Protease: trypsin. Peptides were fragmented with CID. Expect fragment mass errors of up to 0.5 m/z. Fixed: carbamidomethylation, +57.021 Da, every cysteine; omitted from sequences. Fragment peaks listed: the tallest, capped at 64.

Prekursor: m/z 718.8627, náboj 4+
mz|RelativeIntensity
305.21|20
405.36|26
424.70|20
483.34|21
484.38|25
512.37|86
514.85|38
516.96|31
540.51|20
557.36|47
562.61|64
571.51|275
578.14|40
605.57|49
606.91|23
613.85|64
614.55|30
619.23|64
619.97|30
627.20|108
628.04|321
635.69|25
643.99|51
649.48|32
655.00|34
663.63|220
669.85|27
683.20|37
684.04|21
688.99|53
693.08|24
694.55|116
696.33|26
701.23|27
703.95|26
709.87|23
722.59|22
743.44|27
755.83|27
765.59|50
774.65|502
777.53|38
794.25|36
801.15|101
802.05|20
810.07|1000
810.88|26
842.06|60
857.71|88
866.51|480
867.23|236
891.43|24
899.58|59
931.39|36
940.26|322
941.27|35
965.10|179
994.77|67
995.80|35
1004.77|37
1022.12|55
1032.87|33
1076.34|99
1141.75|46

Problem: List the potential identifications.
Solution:
* HLGGFPISGQFLACTNPQVIEQHDAK(+8) (99%)

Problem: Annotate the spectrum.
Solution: 512.37 (b5) | 571.51 (b11²⁺) | 627.20 (y16³⁺) | 628.04 (b12²⁺) | 663.63 (b13²⁺) | 694.55 (y12²⁺ or a7) | 722.59 (b7) | 743.44 (b14²⁺) | 774.65 (y13²⁺) | 801.15 (y14-H2O²⁺) | 810.07 (y14²⁺) | 857.71 (y15-H2O²⁺) | 866.51 (b9 or y15²⁺) | 899.58 (b17²⁺) | 940.26 (y16²⁺) | 1076.34 (y19²⁺) | 1141.75 (b11)

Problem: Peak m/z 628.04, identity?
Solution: The ion b12²⁺ accounts for m/z 628.04: the first 12 residues (HLGGFPISGQFL), charge 2+.

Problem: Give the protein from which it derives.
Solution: Probable malate:quinone oxidoreductase 2 (mqo2, P65424), residues 262 to 287.

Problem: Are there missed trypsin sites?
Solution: Missed cleavages: none.

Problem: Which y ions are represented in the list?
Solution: y13, y14, y16 and y19.